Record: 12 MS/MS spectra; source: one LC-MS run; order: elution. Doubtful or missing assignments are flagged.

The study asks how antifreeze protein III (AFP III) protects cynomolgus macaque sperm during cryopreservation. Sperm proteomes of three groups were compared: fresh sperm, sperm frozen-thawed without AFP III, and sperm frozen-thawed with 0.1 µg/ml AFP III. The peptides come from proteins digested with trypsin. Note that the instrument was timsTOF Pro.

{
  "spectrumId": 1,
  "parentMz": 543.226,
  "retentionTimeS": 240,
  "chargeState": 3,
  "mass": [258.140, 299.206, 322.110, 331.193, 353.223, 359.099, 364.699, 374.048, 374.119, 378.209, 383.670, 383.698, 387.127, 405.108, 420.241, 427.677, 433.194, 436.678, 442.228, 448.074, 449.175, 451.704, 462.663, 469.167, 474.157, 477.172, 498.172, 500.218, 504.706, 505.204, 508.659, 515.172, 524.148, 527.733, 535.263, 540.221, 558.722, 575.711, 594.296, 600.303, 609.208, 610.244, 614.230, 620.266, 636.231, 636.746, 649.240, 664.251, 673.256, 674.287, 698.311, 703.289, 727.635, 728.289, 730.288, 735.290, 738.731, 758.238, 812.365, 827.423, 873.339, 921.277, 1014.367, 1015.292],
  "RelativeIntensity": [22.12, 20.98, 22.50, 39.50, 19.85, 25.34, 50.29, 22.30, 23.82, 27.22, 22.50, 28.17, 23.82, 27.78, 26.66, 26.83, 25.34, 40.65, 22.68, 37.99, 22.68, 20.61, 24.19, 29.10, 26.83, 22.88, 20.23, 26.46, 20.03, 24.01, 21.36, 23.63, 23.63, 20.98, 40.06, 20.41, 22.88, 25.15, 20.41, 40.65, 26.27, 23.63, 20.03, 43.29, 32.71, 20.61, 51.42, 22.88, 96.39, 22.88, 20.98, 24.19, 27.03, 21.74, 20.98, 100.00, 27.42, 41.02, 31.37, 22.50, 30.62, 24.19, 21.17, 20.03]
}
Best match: GPKPC[+57.0215]TDHN[+0.9840]C[+57.0215]EPSK, 80%
Peak labels:
735.290 y6+
673.256 y11++
649.240 b11++
620.266 y5+
436.678 y7++
331.193 y3+
427.677 y7-H2O++
474.157 internal PC[+57.0215]TD
575.711 b10-H2O++
505.204 b9++ M+1
387.127 internal C[+57.0215]EP
664.251 y11-H2O++
442.228 y4-H2O+
449.175 y11+++
728.289 y12-H2O++
504.706 b9++

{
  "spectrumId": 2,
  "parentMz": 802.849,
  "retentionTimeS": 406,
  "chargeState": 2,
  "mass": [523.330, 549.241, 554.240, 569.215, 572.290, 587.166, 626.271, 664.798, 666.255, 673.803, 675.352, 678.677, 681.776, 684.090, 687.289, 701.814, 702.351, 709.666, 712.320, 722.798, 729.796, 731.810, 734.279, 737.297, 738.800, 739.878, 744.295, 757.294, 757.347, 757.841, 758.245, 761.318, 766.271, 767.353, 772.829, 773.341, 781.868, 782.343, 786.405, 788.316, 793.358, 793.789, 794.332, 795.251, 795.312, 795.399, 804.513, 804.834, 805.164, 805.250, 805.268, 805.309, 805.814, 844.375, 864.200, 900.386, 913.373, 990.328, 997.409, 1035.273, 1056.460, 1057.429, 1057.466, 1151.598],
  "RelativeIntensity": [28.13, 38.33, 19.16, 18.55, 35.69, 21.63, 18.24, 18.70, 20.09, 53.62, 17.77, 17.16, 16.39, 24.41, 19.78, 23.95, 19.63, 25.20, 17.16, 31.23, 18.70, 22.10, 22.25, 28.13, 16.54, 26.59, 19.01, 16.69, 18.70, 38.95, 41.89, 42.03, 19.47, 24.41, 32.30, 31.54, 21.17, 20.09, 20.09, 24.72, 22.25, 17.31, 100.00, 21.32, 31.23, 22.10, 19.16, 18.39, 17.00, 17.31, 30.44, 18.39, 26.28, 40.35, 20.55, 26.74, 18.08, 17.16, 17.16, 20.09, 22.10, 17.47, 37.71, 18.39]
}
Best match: no peptide assigned

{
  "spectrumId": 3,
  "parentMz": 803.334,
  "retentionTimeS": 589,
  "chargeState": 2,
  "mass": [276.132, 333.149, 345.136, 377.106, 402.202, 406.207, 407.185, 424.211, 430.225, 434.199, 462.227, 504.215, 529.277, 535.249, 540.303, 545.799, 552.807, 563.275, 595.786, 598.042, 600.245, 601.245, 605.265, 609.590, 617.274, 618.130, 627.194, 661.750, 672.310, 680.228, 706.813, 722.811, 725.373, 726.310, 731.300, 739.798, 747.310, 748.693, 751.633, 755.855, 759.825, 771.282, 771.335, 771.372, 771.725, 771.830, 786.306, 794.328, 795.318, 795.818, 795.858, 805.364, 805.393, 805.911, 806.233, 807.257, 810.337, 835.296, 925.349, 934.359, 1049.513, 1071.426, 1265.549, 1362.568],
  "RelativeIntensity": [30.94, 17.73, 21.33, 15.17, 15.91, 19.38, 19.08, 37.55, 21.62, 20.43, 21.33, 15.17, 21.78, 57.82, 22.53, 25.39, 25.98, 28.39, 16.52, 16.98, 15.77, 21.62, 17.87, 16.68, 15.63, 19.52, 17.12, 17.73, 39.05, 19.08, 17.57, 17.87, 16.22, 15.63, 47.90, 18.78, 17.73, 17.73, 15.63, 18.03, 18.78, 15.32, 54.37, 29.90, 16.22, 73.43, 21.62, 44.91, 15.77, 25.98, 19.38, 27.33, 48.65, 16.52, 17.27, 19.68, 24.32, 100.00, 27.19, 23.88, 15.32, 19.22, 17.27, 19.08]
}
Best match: SGVYQHVTGEM[+15.9949]MGGH, 45%; alternatively SGVYQHVTGEMM[+15.9949]GGH, 25%
These differ only in where the modification sits.
Peak labels, taking the likeliest candidate:
835.296 y8+
771.830 parent-CH4SO++ M+1
535.249 b5+
771.335 parent-CH4SO++
731.300 y13++
794.328 parent-H2O++
672.310 b6+
771.372 b7+
934.359 y9+
1071.426 y10+
407.185 b4+
1362.568 y12+
759.825 y14++
722.811 y13-NH3++
600.245 y11++

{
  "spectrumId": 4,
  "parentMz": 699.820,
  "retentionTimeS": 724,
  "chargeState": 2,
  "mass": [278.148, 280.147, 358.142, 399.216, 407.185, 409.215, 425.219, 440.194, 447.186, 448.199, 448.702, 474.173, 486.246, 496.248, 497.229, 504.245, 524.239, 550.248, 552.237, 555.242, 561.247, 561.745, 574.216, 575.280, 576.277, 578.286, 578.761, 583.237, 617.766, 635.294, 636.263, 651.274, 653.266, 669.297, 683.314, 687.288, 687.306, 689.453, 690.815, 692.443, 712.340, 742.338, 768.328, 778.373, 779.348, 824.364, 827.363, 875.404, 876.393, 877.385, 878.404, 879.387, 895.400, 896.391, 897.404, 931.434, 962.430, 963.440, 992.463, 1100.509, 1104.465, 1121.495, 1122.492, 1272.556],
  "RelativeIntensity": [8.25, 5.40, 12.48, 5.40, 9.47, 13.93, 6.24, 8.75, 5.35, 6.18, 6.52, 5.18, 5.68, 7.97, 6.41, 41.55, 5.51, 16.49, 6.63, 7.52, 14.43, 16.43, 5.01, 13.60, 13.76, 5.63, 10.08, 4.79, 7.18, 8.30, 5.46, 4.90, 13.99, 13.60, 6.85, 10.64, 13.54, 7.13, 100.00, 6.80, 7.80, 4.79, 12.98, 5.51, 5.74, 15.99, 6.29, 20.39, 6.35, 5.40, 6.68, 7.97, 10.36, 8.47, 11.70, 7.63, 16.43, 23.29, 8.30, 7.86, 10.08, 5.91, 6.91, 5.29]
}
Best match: EIGHSYHAPEMK, 99%
Formula: C61H91N17O19S | Cleavages seen: 10 of 11 | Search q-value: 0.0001 | Specificity: one end was not made by the enzyme
Peak labels:
690.815 parent-H2O++
504.245 y4+
875.404 y7+
550.248 y9++
561.745 b10++ M+1
962.430 y8+
824.364 b7+
561.247 b10++
575.280 y5+
669.297 b6-H2O+
687.306 b6+
358.142 internal PEM
895.400 b8+
578.761 y10++
635.294 y11++
992.463 b9+
278.148 y2+
496.248 a5+
712.340 y6+
617.766 b11-H2O++
1122.492 b10+ M+1
552.237 b10-H2O++
448.702 b8++ M+1
448.199 b8++
1121.495 b10+
524.239 b5+
877.385 b8-H2O+

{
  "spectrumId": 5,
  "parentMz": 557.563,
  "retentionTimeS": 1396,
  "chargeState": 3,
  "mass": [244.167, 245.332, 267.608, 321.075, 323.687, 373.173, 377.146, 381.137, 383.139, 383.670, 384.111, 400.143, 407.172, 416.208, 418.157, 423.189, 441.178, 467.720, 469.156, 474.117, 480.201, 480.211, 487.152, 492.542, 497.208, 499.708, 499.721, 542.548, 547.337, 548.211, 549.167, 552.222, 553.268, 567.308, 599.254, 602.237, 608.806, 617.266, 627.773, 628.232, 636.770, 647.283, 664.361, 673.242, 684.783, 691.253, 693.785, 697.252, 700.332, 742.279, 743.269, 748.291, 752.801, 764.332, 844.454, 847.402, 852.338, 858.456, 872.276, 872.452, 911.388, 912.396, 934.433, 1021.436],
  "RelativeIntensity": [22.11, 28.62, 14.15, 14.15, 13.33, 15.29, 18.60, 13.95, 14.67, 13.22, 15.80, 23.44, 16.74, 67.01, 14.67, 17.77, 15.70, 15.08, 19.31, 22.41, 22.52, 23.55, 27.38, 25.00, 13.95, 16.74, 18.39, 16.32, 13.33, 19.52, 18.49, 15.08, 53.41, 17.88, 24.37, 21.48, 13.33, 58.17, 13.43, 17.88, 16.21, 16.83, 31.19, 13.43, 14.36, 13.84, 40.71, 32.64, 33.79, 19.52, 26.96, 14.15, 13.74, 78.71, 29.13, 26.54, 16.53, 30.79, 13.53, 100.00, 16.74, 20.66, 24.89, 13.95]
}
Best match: NT[-18.0106]SDC[+57.0215]ISFFHGM[+15.9949]EK, 35%; alternatively NTS[-18.0106]DC[+57.0215]ISFFHGM[+15.9949]EK, 25%; alternatively NTSD[-18.0106]C[+57.0215]ISFFHGM[+15.9949]EK, 20%
These differ only in where the modification sits.
Peak labels, taking the likeliest candidate:
764.332 y6+
416.208 y4-CH4SO+
617.266 y5+
553.268 y5-CH4SO+
693.785 y11++
700.332 y6-CH4SO+
743.269 b7-NH3+
847.402 y7-CH4SO+
934.433 y8-CH4SO+
599.254 y5-H2O+
480.211 y4+
400.143 b4+
742.279 b7-H2O+
499.721 y8++
423.189 y3+
911.388 y7+
467.720 y8-CH4SO++
684.783 y11-H2O++
627.773 y10-NH3++

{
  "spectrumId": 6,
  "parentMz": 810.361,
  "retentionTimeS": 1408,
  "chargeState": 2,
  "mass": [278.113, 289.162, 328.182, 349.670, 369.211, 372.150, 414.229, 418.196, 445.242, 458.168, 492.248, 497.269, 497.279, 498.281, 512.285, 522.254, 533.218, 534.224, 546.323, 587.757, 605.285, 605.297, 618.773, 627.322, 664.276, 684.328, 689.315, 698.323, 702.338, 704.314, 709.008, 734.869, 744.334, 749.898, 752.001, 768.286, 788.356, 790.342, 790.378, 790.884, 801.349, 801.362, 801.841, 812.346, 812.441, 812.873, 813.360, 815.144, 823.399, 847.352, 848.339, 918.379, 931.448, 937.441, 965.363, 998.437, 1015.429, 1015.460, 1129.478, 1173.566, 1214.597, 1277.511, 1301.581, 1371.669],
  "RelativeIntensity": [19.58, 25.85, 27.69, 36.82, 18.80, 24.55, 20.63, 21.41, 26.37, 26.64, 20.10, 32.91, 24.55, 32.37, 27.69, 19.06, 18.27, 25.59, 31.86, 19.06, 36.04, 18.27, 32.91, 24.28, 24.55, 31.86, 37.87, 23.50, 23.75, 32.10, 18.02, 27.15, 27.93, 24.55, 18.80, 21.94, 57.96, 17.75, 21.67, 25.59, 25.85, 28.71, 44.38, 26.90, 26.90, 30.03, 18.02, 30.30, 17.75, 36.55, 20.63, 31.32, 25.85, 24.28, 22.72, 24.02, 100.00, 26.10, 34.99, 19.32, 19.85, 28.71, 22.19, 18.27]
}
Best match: VDLYNPAGQQ[+0.9840]DQDR, 55%; alternatively VDLYNPAGQ[+0.9840]QDQDR, 40%
These differ only in where the modification sits.
Peak labels, taking the likeliest candidate:
1015.429 y9+
801.841 parent-NH3++
847.352 y7+
1129.478 y10+
684.328 b6-H2O+
918.379 y8+
801.362 parent-H2O++
328.182 b3+
702.338 b6+
418.196 y3+
533.218 y4+
605.297 b5+
813.360 b8-NH3+
790.342 y6+

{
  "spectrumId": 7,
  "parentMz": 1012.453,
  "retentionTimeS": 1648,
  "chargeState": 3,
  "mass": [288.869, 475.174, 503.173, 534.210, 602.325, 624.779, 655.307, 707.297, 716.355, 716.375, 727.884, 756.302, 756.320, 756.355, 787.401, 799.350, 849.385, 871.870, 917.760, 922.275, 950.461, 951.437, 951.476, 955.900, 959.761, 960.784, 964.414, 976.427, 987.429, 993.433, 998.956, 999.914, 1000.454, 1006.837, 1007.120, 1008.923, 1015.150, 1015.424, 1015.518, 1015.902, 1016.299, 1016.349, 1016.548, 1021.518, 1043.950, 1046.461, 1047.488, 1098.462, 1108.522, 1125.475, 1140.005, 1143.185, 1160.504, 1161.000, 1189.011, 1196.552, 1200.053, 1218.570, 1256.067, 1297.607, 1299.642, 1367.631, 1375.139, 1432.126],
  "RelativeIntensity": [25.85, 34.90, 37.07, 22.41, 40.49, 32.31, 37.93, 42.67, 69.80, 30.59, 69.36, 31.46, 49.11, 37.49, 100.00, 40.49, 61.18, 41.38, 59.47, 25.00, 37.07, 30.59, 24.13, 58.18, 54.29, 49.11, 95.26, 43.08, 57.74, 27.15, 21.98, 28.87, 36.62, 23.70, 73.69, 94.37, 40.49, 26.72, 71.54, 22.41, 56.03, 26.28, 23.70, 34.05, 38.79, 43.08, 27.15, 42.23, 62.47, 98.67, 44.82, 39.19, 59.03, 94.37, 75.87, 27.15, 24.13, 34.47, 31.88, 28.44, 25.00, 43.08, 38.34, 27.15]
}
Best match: [+43.0058]-DQSETGLHKPC[+57.0215]DVSAATSSAYAGGEGIQR, 25%; alternatively DQSETGLHK[+43.0058]PC[+57.0215]DVSAATSSAYAGGEGIQR, 5%
These differ only in where the modification sits.
Peak labels, taking the likeliest candidate:
787.401 y8+
964.414 b18++
1161.000 b22++ M+1
1189.011 b23++
1108.522 y11+
1160.504 b22++
955.900 b18-NH3++
756.320 b7-H2O+
1367.631 y14+
602.325 y5+
799.350 b14++
1375.139 y27++
503.173 b4+
950.461 y9+
475.174 a4+
1021.518 y10+
716.375 y7+
998.956 y20++

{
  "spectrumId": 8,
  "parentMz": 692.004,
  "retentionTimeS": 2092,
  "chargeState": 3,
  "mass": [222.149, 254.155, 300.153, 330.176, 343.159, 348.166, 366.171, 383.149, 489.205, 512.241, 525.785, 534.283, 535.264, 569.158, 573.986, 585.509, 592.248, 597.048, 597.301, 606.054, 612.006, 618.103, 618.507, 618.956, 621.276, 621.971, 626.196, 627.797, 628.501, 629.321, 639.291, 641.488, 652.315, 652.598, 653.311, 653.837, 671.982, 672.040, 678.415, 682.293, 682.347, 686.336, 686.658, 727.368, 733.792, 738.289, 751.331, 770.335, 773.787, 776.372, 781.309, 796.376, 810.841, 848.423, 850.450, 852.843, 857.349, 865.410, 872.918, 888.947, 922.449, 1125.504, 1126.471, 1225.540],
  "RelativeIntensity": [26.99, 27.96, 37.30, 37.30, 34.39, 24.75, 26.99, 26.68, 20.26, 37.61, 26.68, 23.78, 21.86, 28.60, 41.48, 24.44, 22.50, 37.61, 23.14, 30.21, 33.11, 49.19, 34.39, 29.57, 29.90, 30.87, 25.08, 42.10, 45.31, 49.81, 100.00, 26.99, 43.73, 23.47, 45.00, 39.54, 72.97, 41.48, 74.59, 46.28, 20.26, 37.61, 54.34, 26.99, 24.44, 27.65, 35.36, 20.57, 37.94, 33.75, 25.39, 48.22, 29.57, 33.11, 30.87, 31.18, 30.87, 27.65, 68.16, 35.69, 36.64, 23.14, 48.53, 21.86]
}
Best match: FT[-18.0106]VHGKPTVEDLEEFSEK, 35%
Peak labels:
639.291 y5+
872.918 y15++
653.837 b12++
686.336 parent-NH3+++
330.176 b3+
922.449 y16++
850.450 b8+
621.276 y5-H2O+
597.301 b11++
1125.504 y9+

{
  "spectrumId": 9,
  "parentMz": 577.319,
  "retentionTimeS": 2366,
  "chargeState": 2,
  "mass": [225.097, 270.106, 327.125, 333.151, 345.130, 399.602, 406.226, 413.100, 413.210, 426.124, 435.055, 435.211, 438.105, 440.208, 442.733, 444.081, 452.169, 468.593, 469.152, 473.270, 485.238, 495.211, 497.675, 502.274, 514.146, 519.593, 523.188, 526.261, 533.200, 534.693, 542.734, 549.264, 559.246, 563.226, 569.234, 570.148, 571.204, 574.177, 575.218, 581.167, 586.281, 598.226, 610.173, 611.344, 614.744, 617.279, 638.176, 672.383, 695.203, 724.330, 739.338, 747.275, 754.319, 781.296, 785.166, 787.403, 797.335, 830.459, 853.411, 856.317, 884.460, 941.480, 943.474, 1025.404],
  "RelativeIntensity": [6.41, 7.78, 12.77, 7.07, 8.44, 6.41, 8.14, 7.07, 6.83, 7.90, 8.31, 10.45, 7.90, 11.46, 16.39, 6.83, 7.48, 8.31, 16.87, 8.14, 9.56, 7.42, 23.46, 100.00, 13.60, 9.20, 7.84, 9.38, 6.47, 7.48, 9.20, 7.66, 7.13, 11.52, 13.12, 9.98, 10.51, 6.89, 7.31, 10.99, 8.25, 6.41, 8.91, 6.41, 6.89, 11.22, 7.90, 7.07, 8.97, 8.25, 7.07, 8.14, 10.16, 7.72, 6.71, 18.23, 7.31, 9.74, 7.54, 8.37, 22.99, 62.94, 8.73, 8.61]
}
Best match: LVGPDGIPVMR, 99%
Formula: C51H88N14O14S | Cleavages seen: 5 of 10 | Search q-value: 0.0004 | Specificity: one end was not made by the enzyme
Peak labels:
502.274 y4+
941.480 y9+
884.460 y8+
787.403 y7+
442.733 y8++
327.125 internal GPDG
830.459 b9-H2O+
270.106 internal GPD
672.383 y6+

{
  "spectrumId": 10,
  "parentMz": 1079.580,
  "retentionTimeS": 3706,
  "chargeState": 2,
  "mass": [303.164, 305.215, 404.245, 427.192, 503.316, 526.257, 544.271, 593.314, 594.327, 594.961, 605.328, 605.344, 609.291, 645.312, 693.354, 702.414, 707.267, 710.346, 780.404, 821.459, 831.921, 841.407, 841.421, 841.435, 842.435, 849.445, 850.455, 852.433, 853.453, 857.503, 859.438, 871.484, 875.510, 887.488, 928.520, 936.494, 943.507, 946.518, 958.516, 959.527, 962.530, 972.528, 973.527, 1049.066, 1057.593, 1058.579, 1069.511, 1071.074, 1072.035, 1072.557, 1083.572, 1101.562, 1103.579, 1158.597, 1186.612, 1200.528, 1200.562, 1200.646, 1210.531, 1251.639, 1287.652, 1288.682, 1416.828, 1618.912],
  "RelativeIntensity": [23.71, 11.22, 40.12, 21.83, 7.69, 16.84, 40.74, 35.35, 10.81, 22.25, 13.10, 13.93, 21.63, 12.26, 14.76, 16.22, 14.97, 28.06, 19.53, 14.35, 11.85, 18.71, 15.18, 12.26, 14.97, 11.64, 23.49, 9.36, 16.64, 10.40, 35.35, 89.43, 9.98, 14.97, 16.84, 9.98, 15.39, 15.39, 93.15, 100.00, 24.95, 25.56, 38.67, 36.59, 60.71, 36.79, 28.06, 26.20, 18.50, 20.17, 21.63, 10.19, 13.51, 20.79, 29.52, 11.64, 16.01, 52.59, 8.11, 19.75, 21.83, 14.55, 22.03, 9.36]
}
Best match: GSQLGTTTLLEVSPGLSTLQR, 90%
Formula: C92H160N26O33 | Cleavages seen: 8 of 20 | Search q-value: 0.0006 | Specificity: one end was not made by the enzyme
Peak labels:
959.527 y9+ M+1
958.516 y9+
871.484 y8+
1057.593 y10+
1200.646 b12+
544.271 b6+
859.438 b9+
1186.612 y11+
1071.074 parent-NH3++
972.528 b10+
1287.652 b13+
1083.572 b11-H2O+
526.257 b6-H2O+
943.507 y18++
842.435 b9-NH3+
645.312 b7+
841.435 b9-H2O+
1101.562 b11+

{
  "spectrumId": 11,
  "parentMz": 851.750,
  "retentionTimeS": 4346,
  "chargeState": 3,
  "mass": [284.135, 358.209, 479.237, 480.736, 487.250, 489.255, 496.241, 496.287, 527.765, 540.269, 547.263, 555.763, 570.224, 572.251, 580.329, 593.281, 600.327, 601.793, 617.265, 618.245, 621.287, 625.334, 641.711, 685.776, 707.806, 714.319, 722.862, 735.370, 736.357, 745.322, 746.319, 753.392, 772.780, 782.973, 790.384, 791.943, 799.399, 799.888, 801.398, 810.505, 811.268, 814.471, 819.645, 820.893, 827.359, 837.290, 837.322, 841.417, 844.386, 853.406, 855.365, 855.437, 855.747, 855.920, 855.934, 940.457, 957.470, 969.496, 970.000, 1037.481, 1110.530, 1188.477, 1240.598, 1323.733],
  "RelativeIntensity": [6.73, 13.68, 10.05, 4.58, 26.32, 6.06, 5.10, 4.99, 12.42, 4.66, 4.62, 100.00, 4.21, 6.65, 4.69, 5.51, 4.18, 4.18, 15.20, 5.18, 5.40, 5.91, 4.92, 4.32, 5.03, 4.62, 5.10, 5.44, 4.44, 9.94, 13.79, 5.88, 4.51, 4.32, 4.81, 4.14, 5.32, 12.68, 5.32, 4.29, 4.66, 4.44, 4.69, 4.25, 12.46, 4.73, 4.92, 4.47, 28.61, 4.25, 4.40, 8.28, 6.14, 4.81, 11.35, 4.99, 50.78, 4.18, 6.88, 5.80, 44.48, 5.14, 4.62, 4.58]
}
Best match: AC[+57.0215]VNTAQVLPFLEPC[+57.0215]TQQVLGAH, 90%
Formula: C111H177N31O34S2 | Cleavages seen: 7 of 22 | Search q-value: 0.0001 | Specificity: one end was not made by the enzyme
Peak labels:
555.763 y10++
957.470 b9+
1110.530 y10+
844.386 b8+
487.250 internal PFLE
617.265 b6+
358.209 internal LPF
827.359 b8-NH3+
855.934 y15++ M+1
745.322 b7+
855.437 y15++
284.135 y3+
1037.481 b10-NH3+
735.370 y7-NH3+
496.287 y5+
940.457 b9-NH3+
790.384 y14-NH3++
547.263 y10-NH3++
714.319 internal PC[+57.0215]TQQV

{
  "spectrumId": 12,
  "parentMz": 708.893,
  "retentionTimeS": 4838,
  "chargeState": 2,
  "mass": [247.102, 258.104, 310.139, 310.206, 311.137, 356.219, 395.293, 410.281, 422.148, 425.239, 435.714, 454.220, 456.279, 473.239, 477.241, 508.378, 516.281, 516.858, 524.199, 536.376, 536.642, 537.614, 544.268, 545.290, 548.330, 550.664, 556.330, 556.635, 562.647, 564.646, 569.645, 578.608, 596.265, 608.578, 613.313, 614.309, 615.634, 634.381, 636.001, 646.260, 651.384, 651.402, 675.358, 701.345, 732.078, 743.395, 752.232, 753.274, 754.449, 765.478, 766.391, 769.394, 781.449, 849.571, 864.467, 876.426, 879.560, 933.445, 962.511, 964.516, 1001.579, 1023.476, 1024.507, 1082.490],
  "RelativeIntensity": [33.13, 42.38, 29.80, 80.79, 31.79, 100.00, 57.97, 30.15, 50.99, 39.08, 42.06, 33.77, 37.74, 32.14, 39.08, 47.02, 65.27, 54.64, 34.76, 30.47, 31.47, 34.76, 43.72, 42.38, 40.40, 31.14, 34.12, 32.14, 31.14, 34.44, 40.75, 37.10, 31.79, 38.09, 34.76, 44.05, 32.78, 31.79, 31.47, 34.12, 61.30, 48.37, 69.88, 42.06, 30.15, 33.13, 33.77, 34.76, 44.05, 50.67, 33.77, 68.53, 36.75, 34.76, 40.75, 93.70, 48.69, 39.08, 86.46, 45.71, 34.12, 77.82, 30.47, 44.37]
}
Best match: LLEVPVLLTEQY, 40%
Peak labels:
356.219 b3+
962.511 y8+
422.148 y3-NH3+
651.402 b6+
766.391 y6+
310.139 y2+